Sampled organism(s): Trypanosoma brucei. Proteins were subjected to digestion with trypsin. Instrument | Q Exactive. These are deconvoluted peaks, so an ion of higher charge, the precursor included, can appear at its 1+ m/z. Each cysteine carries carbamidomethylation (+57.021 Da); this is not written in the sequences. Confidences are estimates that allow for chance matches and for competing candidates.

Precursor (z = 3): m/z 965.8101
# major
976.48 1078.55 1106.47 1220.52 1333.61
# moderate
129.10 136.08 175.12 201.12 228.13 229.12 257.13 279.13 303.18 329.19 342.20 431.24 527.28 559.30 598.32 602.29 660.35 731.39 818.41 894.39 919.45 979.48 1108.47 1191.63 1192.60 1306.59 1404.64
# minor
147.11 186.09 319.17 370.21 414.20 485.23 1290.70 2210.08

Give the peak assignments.
y1	175.12
y2	303.18
y3	431.24
y4	559.30
y5	660.35
y6	731.39
y7	818.41
y8	919.45
y9	976.48
b9	979.48
b10	1078.55
b11	1191.63
b12	1290.70
y12	1306.59

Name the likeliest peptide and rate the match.
- AALEETLHNVLVNNADNTGTSATQQQR: very high, 99%

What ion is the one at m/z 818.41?
m/z: 818.41 | Ion: y7 | Description: the last 7 residues (SATQQQR), charge 1+

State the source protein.
Mannose-1-phosphate guanyltransferase C-terminal domain-containing protein (Tb11.01.3400, Q383C3), residues 185 to 211.

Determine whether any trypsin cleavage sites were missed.
Missed cleavages: none.

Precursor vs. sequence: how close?
Theoretical m/z 965.8112; mass error -1.2 ppm.